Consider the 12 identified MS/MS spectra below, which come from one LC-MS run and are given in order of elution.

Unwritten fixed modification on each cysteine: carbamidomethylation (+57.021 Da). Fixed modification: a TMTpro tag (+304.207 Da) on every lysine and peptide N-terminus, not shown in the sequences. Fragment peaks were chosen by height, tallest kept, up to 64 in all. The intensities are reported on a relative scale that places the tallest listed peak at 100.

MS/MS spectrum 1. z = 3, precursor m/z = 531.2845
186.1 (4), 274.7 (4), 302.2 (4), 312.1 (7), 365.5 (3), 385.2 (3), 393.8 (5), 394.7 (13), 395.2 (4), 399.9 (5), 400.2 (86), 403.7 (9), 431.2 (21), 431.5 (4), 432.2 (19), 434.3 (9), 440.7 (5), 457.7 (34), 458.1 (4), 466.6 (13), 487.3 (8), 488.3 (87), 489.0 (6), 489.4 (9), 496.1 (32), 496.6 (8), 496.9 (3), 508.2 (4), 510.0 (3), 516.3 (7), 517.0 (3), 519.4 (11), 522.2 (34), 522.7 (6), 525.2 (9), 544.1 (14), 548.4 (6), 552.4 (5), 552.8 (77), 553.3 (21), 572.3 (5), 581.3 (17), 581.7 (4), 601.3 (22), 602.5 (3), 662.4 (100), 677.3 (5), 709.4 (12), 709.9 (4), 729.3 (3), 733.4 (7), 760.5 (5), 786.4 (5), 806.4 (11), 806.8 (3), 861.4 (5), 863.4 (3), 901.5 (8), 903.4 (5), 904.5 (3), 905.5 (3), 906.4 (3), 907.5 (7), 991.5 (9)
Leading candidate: EVGSEGQLGGQAR
Conf.: 99%
Other possibilities: n/a
Modifications: only the fixed ones
Backbone bonds with an ion: 8 of 12
Labelled peaks: 393.8 is y8(2+) | 403.7 is b5(2+) | 431.2 is y4 | 434.3 is b1 | 458.1 is y9(2+) | 487.3 is b7-H2O(2+) | 488.3 is y5 | 496.1 is b7(2+) | 525.2 is p-H2O(3+) | 552.8 is b8(2+) | 581.3 is b9(2+) | 601.3 is y6 | 677.3 is b4 | 709.4 is b12(2+) | 729.3 is y7 | 786.4 is y8 | 806.4 is b5 | 863.4 is b6 | 991.5 is b7

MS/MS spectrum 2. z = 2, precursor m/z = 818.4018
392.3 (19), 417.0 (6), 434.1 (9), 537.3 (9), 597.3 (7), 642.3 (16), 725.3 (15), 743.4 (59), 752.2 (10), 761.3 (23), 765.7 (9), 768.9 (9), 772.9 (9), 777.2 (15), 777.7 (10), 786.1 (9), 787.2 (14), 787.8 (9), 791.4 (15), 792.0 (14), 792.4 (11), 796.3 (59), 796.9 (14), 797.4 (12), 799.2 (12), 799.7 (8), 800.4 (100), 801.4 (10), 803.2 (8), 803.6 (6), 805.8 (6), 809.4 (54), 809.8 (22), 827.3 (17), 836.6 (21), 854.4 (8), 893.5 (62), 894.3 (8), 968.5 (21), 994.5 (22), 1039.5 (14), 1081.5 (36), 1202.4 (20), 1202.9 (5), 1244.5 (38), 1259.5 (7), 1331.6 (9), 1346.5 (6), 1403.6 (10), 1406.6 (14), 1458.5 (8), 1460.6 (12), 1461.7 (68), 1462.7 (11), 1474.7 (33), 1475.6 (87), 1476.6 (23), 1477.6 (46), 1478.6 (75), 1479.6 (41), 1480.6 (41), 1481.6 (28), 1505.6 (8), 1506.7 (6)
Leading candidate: SYSTPQAYGSDR
Conf.: 99%
Other possibilities: n/a
Modifications: only the fixed ones
Backbone bonds with an ion: 11 of 11
Labelled peaks: 392.3 is b1 | 434.1 is y4 | 537.3 is b2-H2O | 597.3 is y5 | 642.3 is b3 | 725.3 is b4-H2O | 743.4 is b4 | 796.3 is y7 | 809.4 is p-H2O(2+) | 893.5 is y8 | 894.3 is y8 13C | 968.5 is b6 | 994.5 is y9 | 1039.5 is b7 | 1081.5 is y10 | 1244.5 is y11 | 1259.5 is b9 | 1346.5 is b10 | 1461.7 is b11 | 1462.7 is b11 13C

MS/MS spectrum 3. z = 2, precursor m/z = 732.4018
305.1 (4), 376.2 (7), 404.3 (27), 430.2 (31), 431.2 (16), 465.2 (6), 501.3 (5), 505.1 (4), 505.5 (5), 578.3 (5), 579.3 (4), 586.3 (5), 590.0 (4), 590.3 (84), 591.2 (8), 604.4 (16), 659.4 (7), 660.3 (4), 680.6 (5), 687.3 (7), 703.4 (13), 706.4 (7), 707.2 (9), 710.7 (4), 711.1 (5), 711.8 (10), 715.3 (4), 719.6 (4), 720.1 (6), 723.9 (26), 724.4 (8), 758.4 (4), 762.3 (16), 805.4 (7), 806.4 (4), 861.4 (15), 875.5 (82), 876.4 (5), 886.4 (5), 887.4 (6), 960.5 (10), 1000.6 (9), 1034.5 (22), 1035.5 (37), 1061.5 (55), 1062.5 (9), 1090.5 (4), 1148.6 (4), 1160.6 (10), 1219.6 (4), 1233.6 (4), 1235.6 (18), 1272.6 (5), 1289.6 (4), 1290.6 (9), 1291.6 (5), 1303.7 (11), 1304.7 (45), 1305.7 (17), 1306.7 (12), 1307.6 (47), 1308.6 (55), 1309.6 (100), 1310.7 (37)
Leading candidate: CIQVGGDIAAR
Conf.: 90%
Other possibilities: n/a
Modifications: only the fixed ones
Backbone bonds with an ion: 6 of 10
Labelled peaks: 430.2 is y4 | 465.2 is b1 | 578.3 is b2 | 659.4 is y7 | 660.3 is y7 13C | 706.4 is b3 | 758.4 is y8 | 805.4 is b4 | 806.4 is b4 13C | 886.4 is y9 | 1034.5 is b7 | 1272.6 is b10-NH3 | 1289.6 is b10

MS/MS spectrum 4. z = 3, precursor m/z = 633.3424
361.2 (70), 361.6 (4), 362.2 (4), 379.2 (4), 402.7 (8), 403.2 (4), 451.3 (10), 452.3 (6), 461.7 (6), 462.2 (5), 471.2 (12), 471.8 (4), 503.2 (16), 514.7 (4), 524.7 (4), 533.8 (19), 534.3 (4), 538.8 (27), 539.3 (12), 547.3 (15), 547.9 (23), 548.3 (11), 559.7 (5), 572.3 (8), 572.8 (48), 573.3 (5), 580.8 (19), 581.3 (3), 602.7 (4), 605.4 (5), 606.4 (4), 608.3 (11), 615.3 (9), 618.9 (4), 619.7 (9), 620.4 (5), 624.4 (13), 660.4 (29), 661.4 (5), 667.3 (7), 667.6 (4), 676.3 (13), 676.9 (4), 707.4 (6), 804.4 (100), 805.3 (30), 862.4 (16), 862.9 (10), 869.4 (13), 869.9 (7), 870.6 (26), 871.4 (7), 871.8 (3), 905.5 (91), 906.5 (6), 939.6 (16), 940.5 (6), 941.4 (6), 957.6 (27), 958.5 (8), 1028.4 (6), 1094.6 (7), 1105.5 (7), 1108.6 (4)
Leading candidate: LELPLSHPVCTGDR
Conf.: 99%
Other possibilities: n/a
Modifications: only the fixed ones
Backbone bonds with an ion: 8 of 13
Labelled peaks: 402.7 is y7(2+) | 451.3 is y12(3+) | 471.2 is y8(2+) | 514.7 is y9(2+) | 538.8 is b7-H2O(2+) | 547.3 is b2 | 547.9 is b7(2+) | 608.3 is y5 | 619.7 is y11(2+) | 660.4 is b3 | 661.4 is b3 13C | 676.3 is y12(2+) | 707.4 is y6 | 804.4 is y7 | 805.3 is y7 13C | 862.4 is b13(2+) | 870.6 is b5 | 871.4 is b5 13C | 939.6 is b6-H2O | 940.5 is b6-H2O 13C | 941.4 is y8 | 957.6 is b6 | 958.5 is b6 13C | 1028.4 is y9 | 1094.6 is b7

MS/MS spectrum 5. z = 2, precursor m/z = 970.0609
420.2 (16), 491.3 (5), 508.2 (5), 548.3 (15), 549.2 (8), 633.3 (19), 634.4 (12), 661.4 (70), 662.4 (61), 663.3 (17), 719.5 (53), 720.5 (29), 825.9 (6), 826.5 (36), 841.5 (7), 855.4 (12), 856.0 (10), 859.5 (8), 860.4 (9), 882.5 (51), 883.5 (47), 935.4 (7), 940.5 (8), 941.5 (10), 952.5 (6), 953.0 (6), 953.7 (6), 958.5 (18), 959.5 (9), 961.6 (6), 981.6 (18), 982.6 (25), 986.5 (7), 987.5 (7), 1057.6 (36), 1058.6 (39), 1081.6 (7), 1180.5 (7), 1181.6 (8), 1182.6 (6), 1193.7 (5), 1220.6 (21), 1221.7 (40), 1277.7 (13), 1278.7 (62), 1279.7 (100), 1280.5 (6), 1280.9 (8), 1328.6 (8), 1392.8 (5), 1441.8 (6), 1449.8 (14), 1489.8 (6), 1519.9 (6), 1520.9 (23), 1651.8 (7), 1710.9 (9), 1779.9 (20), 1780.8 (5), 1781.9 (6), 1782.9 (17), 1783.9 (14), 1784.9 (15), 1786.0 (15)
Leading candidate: DAGLPTVVYGPGGK
Conf.: 99%
Other possibilities: n/a
Modifications: only the fixed ones
Backbone bonds with an ion: 10 of 13
Labelled peaks: 420.2 is b1 | 508.2 is y2 | 548.3 is b3 | 633.3 is a4 | 661.4 is b4 | 662.4 is y4 | 663.3 is y4 13C | 719.5 is y5 | 720.5 is y5 13C | 841.5 is b6-H2O | 859.5 is b6 | 882.5 is y6 | 940.5 is b7-H2O | 941.5 is b7-NH3 | 958.5 is b7 | 959.5 is b7 13C | 981.6 is y7 | 1057.6 is b8 | 1181.6 is y9 | 1182.6 is y9 13C | 1220.6 is b9 | 1277.7 is b10 | 1278.7 is y10 | 1519.9 is y13

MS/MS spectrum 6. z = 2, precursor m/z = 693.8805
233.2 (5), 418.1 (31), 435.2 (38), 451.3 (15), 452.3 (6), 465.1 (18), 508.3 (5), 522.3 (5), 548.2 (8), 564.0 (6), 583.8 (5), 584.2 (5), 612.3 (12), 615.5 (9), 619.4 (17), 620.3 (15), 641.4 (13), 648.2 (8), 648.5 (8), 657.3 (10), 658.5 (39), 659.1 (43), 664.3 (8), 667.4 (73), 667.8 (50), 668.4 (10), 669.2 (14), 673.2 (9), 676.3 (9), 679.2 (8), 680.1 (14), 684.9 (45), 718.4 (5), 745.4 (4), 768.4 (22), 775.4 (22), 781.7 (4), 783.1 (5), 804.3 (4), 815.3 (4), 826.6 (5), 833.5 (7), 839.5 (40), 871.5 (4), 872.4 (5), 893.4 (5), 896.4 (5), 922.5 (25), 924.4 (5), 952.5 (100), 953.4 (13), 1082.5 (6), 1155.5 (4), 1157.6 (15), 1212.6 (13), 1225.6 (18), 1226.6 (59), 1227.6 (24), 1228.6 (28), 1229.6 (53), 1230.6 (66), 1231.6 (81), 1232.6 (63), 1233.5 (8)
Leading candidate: CFGVAIPYR
Conf.: 99%
Other possibilities: n/a
Modifications: only the fixed ones
Backbone bonds with an ion: 7 of 8
Labelled peaks: 418.1 is y3-NH3 | 435.2 is y3 | 465.1 is b1 | 548.2 is y4 | 584.2 is a2 | 612.3 is b2 | 619.4 is y5 | 641.4 is a3 | 669.2 is b3 | 684.9 is p-H2O(2+) | 718.4 is y6 | 768.4 is b4 | 775.4 is y7 | 839.5 is b5 | 922.5 is y8 | 924.4 is a6 | 952.5 is b6 | 953.4 is b6 13C | 1212.6 is b8

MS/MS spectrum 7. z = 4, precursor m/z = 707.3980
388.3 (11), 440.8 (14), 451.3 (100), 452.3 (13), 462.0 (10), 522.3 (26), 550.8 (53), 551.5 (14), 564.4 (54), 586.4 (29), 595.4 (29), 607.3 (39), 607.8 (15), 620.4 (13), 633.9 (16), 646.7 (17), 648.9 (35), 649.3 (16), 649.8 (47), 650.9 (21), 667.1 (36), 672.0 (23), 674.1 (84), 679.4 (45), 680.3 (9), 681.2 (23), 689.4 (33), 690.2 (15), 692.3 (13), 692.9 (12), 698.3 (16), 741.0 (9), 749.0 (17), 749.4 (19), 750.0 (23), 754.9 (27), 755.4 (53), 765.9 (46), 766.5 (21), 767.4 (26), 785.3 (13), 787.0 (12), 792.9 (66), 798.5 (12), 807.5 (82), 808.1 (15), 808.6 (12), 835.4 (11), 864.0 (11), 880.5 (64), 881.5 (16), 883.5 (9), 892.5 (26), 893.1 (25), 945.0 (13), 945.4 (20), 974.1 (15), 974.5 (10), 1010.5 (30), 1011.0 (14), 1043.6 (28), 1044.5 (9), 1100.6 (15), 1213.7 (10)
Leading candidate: IYDAIYGLDDSGKQDLK
Conf.: 99%
Other possibilities: n/a
Modifications: only the fixed ones
Backbone bonds with an ion: 12 of 16
Labelled peaks: 451.3 is y1 | 452.3 is y1 13C | 564.4 is y2 | 607.3 is b8(2+) | 620.4 is y5(2+) | 648.9 is y6(2+) | 649.8 is y12(3+) | 679.4 is y3 | 680.3 is y3 13C | 749.4 is b4-H2O or y15(3+) | 750.0 is y8(2+) | 765.9 is b11(2+) | 767.4 is b4 | 785.3 is b12-H2O(2+) | 807.5 is y4 | 864.0 is y10(2+) | 880.5 is b5 | 881.5 is b5 13C | 892.5 is y11(2+) | 974.1 is y12(2+) | 1010.5 is b13(2+) | 1043.6 is b6 | 1044.5 is b6 13C | 1100.6 is b7 | 1213.7 is b8

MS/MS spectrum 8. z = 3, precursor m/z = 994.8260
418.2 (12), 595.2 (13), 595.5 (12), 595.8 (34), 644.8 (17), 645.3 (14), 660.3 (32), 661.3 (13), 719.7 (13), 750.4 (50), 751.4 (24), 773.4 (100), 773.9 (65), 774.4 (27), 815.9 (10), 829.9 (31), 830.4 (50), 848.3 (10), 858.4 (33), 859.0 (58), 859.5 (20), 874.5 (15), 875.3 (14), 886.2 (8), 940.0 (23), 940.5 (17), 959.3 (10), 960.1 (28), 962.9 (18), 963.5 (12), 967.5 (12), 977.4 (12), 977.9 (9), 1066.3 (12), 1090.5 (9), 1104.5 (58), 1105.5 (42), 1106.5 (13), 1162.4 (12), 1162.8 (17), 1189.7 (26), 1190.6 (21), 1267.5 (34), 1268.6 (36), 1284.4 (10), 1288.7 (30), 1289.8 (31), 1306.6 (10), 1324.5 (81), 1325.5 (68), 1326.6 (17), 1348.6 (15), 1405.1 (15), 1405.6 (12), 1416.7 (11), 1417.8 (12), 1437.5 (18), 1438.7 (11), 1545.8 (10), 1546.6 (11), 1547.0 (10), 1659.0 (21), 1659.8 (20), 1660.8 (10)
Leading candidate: LGFQPDQVVQEIGYDDDVDQELR
Conf.: 99%
Other possibilities: n/a
Modifications: only the fixed ones
Backbone bonds with an ion: 13 of 22
Labelled peaks: 418.2 is b1 | 660.3 is y5 | 661.3 is y5 13C | 719.7 is y12(2+) | 750.4 is b4 | 751.4 is b4 13C | 773.4 is b11(2+) | 829.9 is b12(2+) | 848.3 is y14(2+) | 858.4 is b13(2+) | 874.5 is y7 | 940.0 is b14(2+) | 1090.5 is b7 | 1104.5 is y9 | 1105.5 is y9 13C | 1189.7 is b8 | 1190.6 is b8 13C | 1267.5 is y10 | 1288.7 is b9 | 1289.8 is b9 13C | 1306.6 is y11-H2O | 1324.5 is y11 | 1325.5 is y11 13C | 1348.6 is b21(2+) | 1416.7 is b10 | 1437.5 is y12 | 1438.7 is y12 13C | 1545.8 is b11 | 1546.6 is b11 13C | 1659.0 is b12 | 1659.8 is b12 13C

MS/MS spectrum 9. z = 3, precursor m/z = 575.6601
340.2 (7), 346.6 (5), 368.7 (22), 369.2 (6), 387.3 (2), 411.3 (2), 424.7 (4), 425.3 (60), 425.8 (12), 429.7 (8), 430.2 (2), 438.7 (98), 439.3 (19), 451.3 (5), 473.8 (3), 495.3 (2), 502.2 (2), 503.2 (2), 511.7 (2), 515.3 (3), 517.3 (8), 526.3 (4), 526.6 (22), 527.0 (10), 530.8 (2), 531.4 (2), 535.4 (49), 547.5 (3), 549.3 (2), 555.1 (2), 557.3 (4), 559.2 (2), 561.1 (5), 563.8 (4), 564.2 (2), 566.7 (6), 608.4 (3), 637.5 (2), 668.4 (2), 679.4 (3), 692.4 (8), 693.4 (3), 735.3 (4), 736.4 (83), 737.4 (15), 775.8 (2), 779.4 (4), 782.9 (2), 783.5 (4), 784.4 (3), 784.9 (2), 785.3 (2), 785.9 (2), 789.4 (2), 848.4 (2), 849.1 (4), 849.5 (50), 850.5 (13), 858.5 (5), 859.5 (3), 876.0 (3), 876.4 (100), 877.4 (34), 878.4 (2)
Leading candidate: GVFAGLPSPFTATR
Conf.: 90%
Other possibilities: n/a
Modifications: only the fixed ones
Backbone bonds with an ion: 6 of 13
Labelled peaks: 368.7 is b5(2+) | 425.3 is b6(2+) | 438.7 is y8(2+) | 608.4 is b3 | 679.4 is b4 | 692.4 is y6 | 693.4 is y6 13C | 736.4 is b5 | 737.4 is b5 13C | 779.4 is y7 | 849.5 is b6 | 850.5 is b6 13C | 876.4 is y8 | 877.4 is y8 13C

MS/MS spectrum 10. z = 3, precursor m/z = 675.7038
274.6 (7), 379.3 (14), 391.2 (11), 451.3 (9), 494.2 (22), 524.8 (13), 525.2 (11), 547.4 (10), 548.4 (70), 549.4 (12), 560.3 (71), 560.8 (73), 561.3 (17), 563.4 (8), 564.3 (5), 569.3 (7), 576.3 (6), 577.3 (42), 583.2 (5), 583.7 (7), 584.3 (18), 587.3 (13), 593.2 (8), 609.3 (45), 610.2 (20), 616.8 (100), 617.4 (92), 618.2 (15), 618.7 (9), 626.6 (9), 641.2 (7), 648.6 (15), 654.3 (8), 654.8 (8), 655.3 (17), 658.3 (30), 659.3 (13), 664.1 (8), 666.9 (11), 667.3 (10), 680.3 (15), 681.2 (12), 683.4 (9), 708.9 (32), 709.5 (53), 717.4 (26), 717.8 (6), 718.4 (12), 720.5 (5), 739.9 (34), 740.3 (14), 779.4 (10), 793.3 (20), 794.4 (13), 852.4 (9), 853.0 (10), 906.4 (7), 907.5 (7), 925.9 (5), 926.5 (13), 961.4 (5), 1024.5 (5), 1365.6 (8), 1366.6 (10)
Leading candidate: LEAVPAYALLADDGFR
Conf.: 90%
Other possibilities: n/a
Modifications: only the fixed ones
Backbone bonds with an ion: 11 of 15
Labelled peaks: 379.3 is y3 | 494.2 is y4 | 524.8 is b7(2+) | 547.4 is b2 | 560.8 is b8(2+) | 609.3 is y5 | 610.2 is y5 13C | 616.8 is b9(2+) | 655.3 is y12(2+) | 680.3 is y6 | 708.9 is b11(2+) | 717.4 is b4 | 739.9 is y14(2+) | 793.3 is y7 | 794.4 is y7 13C | 853.0 is b14(2+) | 906.4 is y8 | 926.5 is b15(2+)

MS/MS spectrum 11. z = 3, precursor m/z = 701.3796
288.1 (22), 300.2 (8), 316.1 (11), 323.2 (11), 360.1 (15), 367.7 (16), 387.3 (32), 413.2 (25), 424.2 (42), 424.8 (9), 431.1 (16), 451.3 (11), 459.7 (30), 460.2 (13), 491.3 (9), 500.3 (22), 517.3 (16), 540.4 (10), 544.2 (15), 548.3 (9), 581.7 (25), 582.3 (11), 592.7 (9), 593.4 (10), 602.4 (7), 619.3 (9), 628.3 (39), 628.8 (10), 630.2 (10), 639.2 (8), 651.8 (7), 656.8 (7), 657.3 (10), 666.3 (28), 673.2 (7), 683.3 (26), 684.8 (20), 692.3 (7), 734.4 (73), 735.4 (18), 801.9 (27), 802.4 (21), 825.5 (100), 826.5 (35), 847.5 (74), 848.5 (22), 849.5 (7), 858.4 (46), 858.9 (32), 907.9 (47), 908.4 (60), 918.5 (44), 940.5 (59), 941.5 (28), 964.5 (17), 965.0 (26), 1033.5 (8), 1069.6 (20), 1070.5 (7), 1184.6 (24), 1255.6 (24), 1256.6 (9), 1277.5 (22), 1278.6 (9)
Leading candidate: WGWIADEDPDLLVLR
Conf.: 99%
Other possibilities: n/a
Modifications: only the fixed ones
Backbone bonds with an ion: 12 of 14
Labelled peaks: 288.1 is y2 | 387.3 is y3 | 413.2 is y7(2+) | 424.2 is b4(2+) | 459.7 is b5(2+) | 491.3 is b1 | 500.3 is y4 | 548.3 is b2 | 581.7 is b7(2+) | 592.7 is y10(2+) | 619.3 is y11-H2O(2+) | 628.3 is y11(2+) | 639.2 is b8(2+) | 684.8 is y12(2+) | 734.4 is b3 | 735.4 is b3 13C | 801.9 is b11(2+) | 825.5 is y7 | 826.5 is y7 13C | 847.5 is b4 | 848.5 is b4 13C | 858.4 is b12(2+) | 908.4 is b13(2+) | 918.5 is b5 | 940.5 is y8 | 941.5 is y8 13C | 965.0 is b14(2+) | 1033.5 is b6 | 1069.6 is y9 | 1070.5 is y9 13C | 1184.6 is y10 | 1255.6 is y11 | 1256.6 is y11 13C | 1277.5 is b8 | 1278.6 is b8 13C

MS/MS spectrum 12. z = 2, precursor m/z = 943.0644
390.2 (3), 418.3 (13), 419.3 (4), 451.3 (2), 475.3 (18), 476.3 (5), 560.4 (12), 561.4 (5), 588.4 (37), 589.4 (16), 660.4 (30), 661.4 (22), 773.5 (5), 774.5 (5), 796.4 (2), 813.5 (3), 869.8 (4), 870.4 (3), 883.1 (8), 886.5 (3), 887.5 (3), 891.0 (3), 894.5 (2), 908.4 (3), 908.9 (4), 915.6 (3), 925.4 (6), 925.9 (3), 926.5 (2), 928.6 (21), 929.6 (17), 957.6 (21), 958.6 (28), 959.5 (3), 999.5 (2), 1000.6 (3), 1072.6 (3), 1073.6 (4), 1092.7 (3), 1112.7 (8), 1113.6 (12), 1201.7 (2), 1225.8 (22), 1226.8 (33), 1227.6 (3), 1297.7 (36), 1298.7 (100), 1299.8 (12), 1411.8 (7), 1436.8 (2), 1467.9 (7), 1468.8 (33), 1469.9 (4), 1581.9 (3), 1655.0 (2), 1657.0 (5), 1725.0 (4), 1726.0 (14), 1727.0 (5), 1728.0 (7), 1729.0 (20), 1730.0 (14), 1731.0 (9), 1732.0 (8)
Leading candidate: LGLPQDALIPLFAGR
Conf.: 99%
Other possibilities: n/a
Modifications: only the fixed ones
Backbone bonds with an ion: 8 of 14
Labelled peaks: 390.2 is a1 | 418.3 is b1 | 419.3 is b1 13C | 475.3 is b2 | 476.3 is b2 13C | 560.4 is a3 | 588.4 is b3 | 589.4 is b3 13C | 660.4 is y6 | 773.5 is y7 | 796.4 is b5-NH3 | 813.5 is b5 | 886.5 is y8 | 928.6 is b6 | 957.6 is y9 | 999.5 is b7 | 1072.6 is y10 | 1112.7 is b8 | 1225.8 is b9 | 1297.7 is y12 | 1467.9 is y14

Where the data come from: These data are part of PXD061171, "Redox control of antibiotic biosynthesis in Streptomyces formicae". The analysed material came from Streptomyces formicae. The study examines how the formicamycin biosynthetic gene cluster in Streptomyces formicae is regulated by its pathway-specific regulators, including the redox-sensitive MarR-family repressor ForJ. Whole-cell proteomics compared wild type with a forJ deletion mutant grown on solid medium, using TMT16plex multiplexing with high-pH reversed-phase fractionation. Experimental condition: material: whole-cell biomass; medium: SFM agar; time: 5 days growth. Cleaved with trypsin. Acquired on Orbitrap Eclipse with CID. MS2 resolution: low (0.5 m/z tolerance).